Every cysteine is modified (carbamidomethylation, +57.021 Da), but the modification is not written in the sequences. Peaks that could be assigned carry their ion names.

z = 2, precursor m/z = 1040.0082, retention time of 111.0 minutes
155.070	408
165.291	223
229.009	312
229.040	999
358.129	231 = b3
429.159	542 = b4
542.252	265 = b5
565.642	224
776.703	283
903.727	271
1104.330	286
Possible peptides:
* [+42.0106]-ADEALFLLLHNEM[+15.9949]VSGVY (prob. 0.60)

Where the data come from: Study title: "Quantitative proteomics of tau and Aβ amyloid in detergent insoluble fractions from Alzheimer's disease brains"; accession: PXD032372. The analysed material came from Homo sapiens. Cleavage enzyme: Lys-N. Instrument: Orbitrap Eclipse, HCD.